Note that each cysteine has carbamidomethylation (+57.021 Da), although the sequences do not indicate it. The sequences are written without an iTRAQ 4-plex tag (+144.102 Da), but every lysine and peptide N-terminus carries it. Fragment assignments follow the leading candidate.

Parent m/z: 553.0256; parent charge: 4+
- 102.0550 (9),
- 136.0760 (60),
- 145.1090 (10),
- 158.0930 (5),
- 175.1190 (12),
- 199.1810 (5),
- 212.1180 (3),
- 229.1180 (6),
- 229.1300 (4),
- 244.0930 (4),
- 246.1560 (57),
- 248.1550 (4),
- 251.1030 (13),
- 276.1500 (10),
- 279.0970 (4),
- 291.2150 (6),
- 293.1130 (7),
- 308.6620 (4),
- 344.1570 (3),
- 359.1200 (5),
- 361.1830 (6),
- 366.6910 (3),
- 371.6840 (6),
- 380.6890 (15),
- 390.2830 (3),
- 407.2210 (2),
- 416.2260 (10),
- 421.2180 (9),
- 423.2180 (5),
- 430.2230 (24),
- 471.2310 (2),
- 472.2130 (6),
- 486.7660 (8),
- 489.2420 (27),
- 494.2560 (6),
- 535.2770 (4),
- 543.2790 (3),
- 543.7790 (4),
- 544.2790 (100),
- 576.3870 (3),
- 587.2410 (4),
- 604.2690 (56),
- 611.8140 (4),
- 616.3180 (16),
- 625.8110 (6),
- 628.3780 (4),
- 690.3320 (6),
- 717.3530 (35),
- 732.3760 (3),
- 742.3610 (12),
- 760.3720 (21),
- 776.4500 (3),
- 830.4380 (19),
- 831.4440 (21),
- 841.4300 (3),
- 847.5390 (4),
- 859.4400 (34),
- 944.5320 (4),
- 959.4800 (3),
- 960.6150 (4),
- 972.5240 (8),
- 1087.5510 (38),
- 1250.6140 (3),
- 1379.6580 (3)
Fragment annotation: imm E at 102.0550; imm Y at 136.0760; intact tag at 145.1090; y1-NH3 at 158.0930; y1 at 175.1190; int. ID at 229.1180; y2-NH3 at 229.1300; int. DQ at 244.0930; y2 at 246.1560; int. DY-CO at 251.1030; int. DY at 279.0970; int. YE at 293.1130; b4^2+ at 308.6620; y3-NH3 at 344.1570; int. DQD at 359.1200; y3 at 361.1830; b6-H2O^2+ at 371.6840; b6^2+ at 380.6890; b7-H2O^2+ at 421.2180; b7^2+ at 430.2230; y4-H2O at 471.2310; y4-NH3 at 472.2130; b8^2+ at 486.7660; y4 at 489.2420; b9-H2O^2+ at 535.2770; b9^2+ at 544.2790; y5-NH3 at 587.2410; y5 at 604.2690; b4 at 616.3180; b10^2+ at 625.8110; b11^2+ at 690.3320; y6 at 717.3530; a6 at 732.3760; b6-H2O at 742.3610; b6 at 760.3720; y7 at 830.4380; a7 at 831.4440; b7-H2O at 841.4300; b7 at 859.4400; a8 at 944.5320; y8 at 959.4800; b8 at 972.5240; b9 at 1087.5510; b10 at 1250.6140; b11 at 1379.6580
Possible identities: {"RAEDGSVIDYELIDQDAR": "almost certain, 99%"}
PTMs: only the fixed ones | Formula: C90[13C]3H149N26[15N]O35 | Share of listed intensity explained: 89% | Bond coverage: 13 of 17 | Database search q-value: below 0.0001 | Order not shown by the fragments: R1-D4, G5-S6

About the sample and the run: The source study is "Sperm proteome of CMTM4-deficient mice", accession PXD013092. The analysed material came from Mus musculus. Conditions of this sample: material: sperm; itraq mix: Cmtm4 knockout and wild type. Enzyme: trypsin. Data were collected on Q Exactive.